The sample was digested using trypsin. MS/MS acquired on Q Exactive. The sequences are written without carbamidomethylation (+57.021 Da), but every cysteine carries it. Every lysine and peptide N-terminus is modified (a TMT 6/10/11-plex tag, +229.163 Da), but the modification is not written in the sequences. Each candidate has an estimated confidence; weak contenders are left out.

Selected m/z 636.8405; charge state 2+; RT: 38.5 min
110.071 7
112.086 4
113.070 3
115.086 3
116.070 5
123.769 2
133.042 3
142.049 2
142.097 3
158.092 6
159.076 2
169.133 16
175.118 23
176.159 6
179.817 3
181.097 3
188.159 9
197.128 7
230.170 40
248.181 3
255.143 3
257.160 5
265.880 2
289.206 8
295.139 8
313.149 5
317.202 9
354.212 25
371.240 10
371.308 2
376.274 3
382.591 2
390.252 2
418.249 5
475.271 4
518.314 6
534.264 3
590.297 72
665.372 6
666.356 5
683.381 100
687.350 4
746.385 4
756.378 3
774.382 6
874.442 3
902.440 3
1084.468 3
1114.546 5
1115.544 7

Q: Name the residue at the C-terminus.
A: Arginine, i.e. R.

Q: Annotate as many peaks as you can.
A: 175.118 [y1] | 371.240 [y3] | 683.381 [y6] | 317.202 [b1] | 418.249 [b2] | 475.271 [b3] | 590.297 [b4] | 687.350 [b5] | 774.382 [b6] | 902.440 [b7] | 158.092 [y1-NH3] | 257.160 [y2-NH3] | 354.212 [y3-NH3] | 665.372 [y6-H2O] | 666.356 [y6-NH3] | 756.378 [b6-H2O] | 289.206 [a1] | 390.252 [a2] | 746.385 [a6] | 874.442 [a7] | 159.076 [internal TG] | 169.133 [internal PV-CO] | 197.128 [internal PV] | 295.139 [internal PSQ-H2O] | 313.149 [internal PSQ] | 112.086 [imm. R-NH3] | 230.170 [whole tag]

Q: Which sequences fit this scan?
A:
1. STGDPSQPVR - secure, 99%

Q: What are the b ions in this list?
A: b1, b2, b3, b4, b5, b6 and b7.

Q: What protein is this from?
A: Inosine triphosphate pyrophosphatase (ITPA, Q9BY32), residues 121 to 130.

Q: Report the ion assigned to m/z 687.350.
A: For m/z 687.350, the assignment is b5: the first 5 residues (STGDP), charge 1+.